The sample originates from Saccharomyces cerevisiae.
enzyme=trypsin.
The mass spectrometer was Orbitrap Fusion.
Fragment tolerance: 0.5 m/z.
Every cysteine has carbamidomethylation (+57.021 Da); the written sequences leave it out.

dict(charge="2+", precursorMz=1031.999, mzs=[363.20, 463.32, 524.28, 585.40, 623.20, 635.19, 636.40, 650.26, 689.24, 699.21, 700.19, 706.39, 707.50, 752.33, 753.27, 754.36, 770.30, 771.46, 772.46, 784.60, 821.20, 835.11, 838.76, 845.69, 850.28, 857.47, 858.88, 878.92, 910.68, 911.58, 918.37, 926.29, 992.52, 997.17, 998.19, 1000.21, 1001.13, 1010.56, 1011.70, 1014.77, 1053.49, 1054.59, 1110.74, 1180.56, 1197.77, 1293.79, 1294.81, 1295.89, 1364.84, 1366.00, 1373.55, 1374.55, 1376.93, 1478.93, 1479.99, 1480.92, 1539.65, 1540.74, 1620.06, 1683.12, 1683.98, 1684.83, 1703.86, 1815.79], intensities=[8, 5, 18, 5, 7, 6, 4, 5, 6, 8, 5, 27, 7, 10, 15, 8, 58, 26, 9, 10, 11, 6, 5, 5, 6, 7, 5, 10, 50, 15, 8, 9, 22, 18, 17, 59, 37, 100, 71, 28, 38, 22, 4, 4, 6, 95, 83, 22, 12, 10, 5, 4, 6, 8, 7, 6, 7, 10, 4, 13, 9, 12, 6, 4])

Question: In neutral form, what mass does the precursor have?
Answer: In daltons, 2061.983, from (m/z − 1.00728) × 2.

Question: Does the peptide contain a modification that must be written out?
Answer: Yes, specifically oxidation on M5.

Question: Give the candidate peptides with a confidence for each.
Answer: NEHGM[Oxidation]NAPSVPEFIYLTK
Chance of being right: 0.99

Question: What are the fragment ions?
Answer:
363.20  b3-H2O
524.28  y4
585.40  b5
699.21  b6
700.19  b6 13C
752.33  b7-H2O
753.27  b7-NH3
754.36  b7-NH3 13C
770.30  b7
771.46  b7 13C
784.60  y6
850.28  b8-NH3
910.68  y16^2
992.52  y8-H2O
1010.56  y8
1011.70  y8 13C
1053.49  b10
1054.59  b10 13C
1293.79  y11
1294.81  y11 13C
1364.84  y12
1366.00  y12 13C
1478.93  y13
1479.99  y13 13C
1539.65  b14
1684.83  b15-H2O
1815.79  b16

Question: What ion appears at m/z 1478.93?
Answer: mz=1478.93; ion=y13; description=the last 13 residues (NAPSVPEFIYLTK), charge 1+